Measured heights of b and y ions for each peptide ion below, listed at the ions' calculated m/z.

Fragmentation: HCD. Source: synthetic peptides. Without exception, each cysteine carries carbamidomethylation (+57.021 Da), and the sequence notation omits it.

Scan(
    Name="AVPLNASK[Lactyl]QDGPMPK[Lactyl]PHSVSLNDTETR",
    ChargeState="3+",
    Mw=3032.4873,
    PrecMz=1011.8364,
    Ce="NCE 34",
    mzs=[171.113,175.119,268.166,276.167,506.257,678.331,826.916,848.411,935.443,1026.986,1034.511,1121.543,1191.074,1234.590,1258.602,1327.130,1355.655,1652.824],
    intensities=[79,576,129,256,426,241,331,137,316,189,244,328,97,137,100,112,1000,258],
    assignment=["b(2)","y(1)","b(3)","y(2)","y(4)","y(12)++","y(14)++","y(7)","y(8)","y(18)++","y(9)","y(10)","y(20)++","y(21)++","y(11)","y(23)++","y(12)","y(14)"]
)

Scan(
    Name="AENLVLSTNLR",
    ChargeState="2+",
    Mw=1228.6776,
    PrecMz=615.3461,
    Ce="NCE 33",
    mzs=[175.119,201.087,288.203,315.130,402.246,428.214,503.294,527.282,590.326,703.410,802.478,915.562,1029.605],
    intensities=[141,175,35,415,23,168,65,38,388,1000,658,147,133],
    assignment=["y(1)","b(2)","y(2)","b(3)","y(3)","b(4)","y(4)","b(5)","y(5)","y(6)","y(7)","y(8)","y(9)"]
)

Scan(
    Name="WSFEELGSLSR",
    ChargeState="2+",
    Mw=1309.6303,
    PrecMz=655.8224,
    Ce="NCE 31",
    mzs=[175.119,262.151,274.119,375.235,421.187,462.267,519.289,632.373,761.415,890.458,1037.526,1124.558,1136.526],
    intensities=[695,159,313,64,30,243,1000,446,611,614,602,492,72],
    assignment=["y(1)","y(2)","b(2)","y(3)","b(3)","y(4)","y(5)","y(6)","y(7)","y(8)","y(9)","y(10)","b(10)"]
)

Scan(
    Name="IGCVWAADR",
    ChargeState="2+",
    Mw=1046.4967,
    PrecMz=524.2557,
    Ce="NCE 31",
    mzs=[171.113,175.119,290.146,309.653,331.143,359.188,361.183,432.220,439.203,618.299,687.328,717.368,873.392,877.398,934.420],
    intensities=[88,1000,38,10,197,5,106,198,22,494,3,217,125,103,247],
    assignment=["b(2)","y(1)","y(2)","y(5)++","b(3)","y(6)++","y(3)","y(4)","y(7)++","y(5)","b(6)","y(6)","b(8)","y(7)","y(8)"]
)